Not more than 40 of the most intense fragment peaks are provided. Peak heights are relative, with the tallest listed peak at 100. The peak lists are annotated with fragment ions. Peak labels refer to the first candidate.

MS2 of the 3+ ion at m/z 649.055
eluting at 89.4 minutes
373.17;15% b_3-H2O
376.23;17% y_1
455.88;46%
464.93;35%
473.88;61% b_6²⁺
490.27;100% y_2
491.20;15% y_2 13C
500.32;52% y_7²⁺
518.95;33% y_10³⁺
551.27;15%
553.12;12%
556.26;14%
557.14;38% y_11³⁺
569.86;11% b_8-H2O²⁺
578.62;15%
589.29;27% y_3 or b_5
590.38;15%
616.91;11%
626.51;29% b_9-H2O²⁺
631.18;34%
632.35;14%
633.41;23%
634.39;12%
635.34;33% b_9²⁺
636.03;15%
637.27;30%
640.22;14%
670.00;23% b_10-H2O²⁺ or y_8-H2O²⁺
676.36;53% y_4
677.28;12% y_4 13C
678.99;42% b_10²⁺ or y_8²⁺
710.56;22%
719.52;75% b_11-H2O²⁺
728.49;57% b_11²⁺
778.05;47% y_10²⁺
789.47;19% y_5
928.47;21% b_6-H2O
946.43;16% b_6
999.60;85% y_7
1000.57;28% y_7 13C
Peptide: EFNPTK(+229.16)PLLSVNK(+229.16) (high, 99%)
Mods: a TMT 6/10/11-plex tag on K6 and a TMT 6/10/11-plex tag on K13; Monoisotopic mass: 1944.1450 Da; Explained intensity: 74%; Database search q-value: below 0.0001; Source protein: Ataxin-2-like protein (ATXN2L, Q8WWM7); Residues: 665-677; Precursor neutral mass: 1944.143 Da

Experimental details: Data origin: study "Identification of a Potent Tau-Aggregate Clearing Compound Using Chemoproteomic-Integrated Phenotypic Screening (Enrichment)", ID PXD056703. The sample was obtained from Homo sapiens. Digestion was done with trypsin. Measured on Orbitrap Fusion Lumos (CID). Fragment masses are of low resolution, good to about 0.5 m/z.